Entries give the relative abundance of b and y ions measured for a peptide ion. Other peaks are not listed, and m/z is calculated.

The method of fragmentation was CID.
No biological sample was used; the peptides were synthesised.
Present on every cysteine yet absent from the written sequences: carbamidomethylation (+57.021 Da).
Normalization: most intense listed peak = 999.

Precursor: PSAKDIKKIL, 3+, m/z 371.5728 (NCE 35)
132.1019 10 y1
250.1292 20 b5^2
307.7336 999 y5^2
365.2471 70 y6^2
384.2242 20 b4
434.7662 20 b8^2
464.8131 60 y8^2
491.3082 50 b9^2
499.2511 220 b5
501.3759 60 y4
508.3291 190 y9^2

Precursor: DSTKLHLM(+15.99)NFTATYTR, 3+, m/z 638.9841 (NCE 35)
203.0663 20 b2
276.1666 30 y2
304.1139 20 b3
341.6796 30 b6^2
356.6848 10 y6^2
398.2216 80 b7^2
430.2191 50 y7^2
432.2089 20 b4
439.2299 150 y3
471.7393 140 b8^2
487.2405 30 y8^2
528.7607 140 b9^2
540.2776 300 y4
545.2930 90 b5
560.7582 120 y9^2
602.2950 420 b10^2
611.3148 889 y5
617.3002 939 y10^2
652.8188 50 b11^2
682.3519 240 b6
685.8297 200 y11^2
688.3373 60 b12^2
712.3624 999 y6
738.8612 20 b13^2
742.3718 250 y12^2
795.4359 130 b7
806.4193 230 y13^2
820.3929 30 b14^2
856.9431 350 y14^2
859.4308 200 y7
870.9167 20 b15^2
900.4591 40 y15^2
942.4713 30 b8
973.4738 270 y8
1056.5143 30 b9
1120.5092 50 y9
1233.5933 30 y10

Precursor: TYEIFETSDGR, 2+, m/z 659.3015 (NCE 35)
232.1404 100 y2
265.1183 210 b2
347.1674 100 y3
394.1609 400 b3
406.1827 40 y7^2
434.1994 220 y4
507.2449 310 b4
527.2460 60 y9^2
535.2471 370 y5
608.7776 30 y10^2
783.3560 150 b6
811.3581 999 y7
884.4036 100 b7
924.4421 400 y8
971.4357 40 b8
1053.4847 480 y9
1086.4626 50 b9
1143.4840 10 b10

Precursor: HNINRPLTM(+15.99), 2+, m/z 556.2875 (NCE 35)
166.0532 28 y1
252.1091 611 b2
267.1009 111 y2
365.1932 139 b3
366.6986 28 b6^2
423.2407 111 b7^2
473.7645 305 b8^2
477.2378 194 y4
479.2361 83 b4
487.7580 55 y8^2
633.3389 111 y5
635.3372 194 b5
747.3818 583 y6
845.4741 111 b7
860.4658 999 y7
946.5217 55 b8
974.5088 777 y8

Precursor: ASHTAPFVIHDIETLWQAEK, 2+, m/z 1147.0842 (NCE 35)
347.1925 30 y3
397.1830 30 b4
468.2201 130 b5
475.2511 50 y4
661.3304 160 y5
709.8568 20 b13^2
712.3413 40 b7
741.8830 20 y12^2
760.3806 10 b14^2
774.4145 50 y6
811.4097 110 b8
816.9227 60 b15^2
875.4622 210 y7
909.9623 80 b16^2
913.4778 110 y15^2
924.4938 250 b9
948.9963 60 y16^2
973.9916 120 b17^2
999.5202 150 y17^2
1004.5048 140 y8
1009.5101 270 b18^2
1061.5527 180 b10
1068.0497 400 y18^2
1074.0315 420 b19^2
1111.5657 80 y19^2
1117.5887 220 y9
1176.5796 150 b11
1232.6157 210 y10
1289.6637 130 b12
1369.6747 480 y11
1418.7063 170 b13
1482.7587 370 y12
1519.7540 50 b14
1581.8271 120 y13
1632.8380 200 b15
1728.8955 30 y14
1818.9174 120 b16
1825.9484 999 y15
1896.9855 130 y16
1946.9760 60 b17
1998.0331 70 y17

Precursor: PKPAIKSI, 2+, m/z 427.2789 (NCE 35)
219.1339 30 y2
226.1550 430 b2
314.7050 30 y6^2
318.2156 40 b6^2
347.2289 30 y3
361.7316 40 b7^2
378.7525 30 y7^2
507.3289 20 b5
628.4028 999 y6
635.4239 50 b6